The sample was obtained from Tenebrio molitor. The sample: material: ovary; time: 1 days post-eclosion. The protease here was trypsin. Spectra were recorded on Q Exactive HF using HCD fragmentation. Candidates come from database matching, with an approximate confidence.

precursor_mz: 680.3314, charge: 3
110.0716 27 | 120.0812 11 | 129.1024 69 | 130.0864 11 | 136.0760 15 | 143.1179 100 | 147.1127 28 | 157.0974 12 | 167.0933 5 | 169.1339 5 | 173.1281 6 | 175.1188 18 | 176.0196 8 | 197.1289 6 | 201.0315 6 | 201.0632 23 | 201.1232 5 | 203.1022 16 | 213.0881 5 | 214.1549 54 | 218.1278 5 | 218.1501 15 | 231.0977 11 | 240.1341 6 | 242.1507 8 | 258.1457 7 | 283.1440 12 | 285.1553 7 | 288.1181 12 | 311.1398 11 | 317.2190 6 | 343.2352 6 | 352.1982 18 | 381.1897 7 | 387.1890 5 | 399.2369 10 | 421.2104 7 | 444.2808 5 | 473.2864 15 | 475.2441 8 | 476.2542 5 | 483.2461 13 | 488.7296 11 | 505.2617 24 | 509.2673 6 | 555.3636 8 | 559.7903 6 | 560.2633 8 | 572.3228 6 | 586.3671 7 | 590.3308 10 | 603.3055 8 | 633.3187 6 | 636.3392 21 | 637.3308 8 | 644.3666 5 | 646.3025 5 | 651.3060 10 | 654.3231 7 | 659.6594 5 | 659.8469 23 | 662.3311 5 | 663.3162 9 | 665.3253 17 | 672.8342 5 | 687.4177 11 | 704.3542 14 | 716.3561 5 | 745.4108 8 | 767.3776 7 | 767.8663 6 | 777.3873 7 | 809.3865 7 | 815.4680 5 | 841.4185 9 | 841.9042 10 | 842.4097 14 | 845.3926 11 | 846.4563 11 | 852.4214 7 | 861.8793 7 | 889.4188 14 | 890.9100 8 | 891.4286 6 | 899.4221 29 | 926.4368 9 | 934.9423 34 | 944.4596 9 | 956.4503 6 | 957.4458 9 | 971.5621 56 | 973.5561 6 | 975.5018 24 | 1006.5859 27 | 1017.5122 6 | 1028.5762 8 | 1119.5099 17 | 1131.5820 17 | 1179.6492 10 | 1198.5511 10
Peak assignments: 110.07 immonium H | 129.10 y_1-H2O | 130.09 y_1-NH3 | 143.12 a_1 | 147.11 y_1 | 214.15 a_2 | 242.15 b_2 | 258.15 y_2-H2O | 387.19 y_3-NH3 | 399.24 int ELR | 421.21 y_7++ | 505.26 y_4 | 633.32 y_5 | 704.35 y_6 | 767.87 b_13++ | 777.39 y_13++ | 809.39 b_14-H2O++ | 841.42 y_7 | 841.90 y_14++ | 842.41 y_14++ isotope | 890.91 y_15-NH3++ | 899.42 y_15++ | 926.44 y_16-NH3++ | 934.94 y_16++ | 956.45 y_8 | 1198.55 b_10
Match: (+57.02)-LADELRAEQDHAQTQEK
Estimated confidence: 85%
Also possible: n/a
PTMs: carbamidomethylation on the N-terminus
Chemical formula: C83H135N27O33
Bond coverage: 10 of 16
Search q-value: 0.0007
Measured neutral mass: 2037.972 Da
Order taken from the database: L5-Q9, T14-E16